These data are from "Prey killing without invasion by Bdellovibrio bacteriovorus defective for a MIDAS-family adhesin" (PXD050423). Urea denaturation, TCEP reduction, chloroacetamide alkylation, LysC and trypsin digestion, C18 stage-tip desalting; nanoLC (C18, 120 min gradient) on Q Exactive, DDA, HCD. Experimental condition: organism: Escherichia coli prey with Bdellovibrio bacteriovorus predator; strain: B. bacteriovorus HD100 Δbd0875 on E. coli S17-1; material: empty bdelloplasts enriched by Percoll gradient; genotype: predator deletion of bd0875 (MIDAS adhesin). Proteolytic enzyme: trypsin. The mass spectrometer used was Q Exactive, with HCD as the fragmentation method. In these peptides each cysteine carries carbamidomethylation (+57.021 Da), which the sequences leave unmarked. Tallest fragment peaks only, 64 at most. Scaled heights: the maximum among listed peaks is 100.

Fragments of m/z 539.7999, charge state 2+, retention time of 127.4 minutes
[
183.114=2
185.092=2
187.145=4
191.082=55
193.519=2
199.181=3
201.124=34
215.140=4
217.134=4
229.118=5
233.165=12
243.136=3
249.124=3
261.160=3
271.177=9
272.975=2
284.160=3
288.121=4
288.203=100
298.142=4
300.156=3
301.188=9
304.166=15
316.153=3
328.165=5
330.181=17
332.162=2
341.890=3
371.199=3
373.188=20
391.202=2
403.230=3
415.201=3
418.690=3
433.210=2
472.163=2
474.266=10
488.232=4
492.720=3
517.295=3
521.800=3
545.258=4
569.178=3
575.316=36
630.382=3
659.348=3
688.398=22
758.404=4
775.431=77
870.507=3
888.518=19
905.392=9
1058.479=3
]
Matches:
1. [Carbamyl]-FLSLTADLR	85%
Modified residues: carbamylation on the N-terminus; Formula: C48H79N13O15; Monoisotopic mass: 1077.5819 Da; Error: +3.1 ppm; Intensity explained: 77%; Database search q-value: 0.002; Measured neutral mass: 1077.585 Da; Order taken from the database: L8-R9
Peak assignments: 288.203 is y_2, 403.230 is y_3, 474.266 is y_4, 575.316 is y_5, 688.398 is y_6, 775.431 is y_7, 888.518 is y_8, 191.082 is b_1, 304.166 is b_2, 391.202 is b_3, 271.177 is y_2-NH3, 758.404 is y_7-NH3, 870.507 is y_8-H2O, 373.188 is b_3-H2O, 183.114 is internal-LS-H2O, 187.145 is internal-LT-CO, 201.124 is internal-LS, 215.140 is internal-LT, 229.118 is internal-DL, 288.121 is internal-TAD, 300.156 is internal-ADL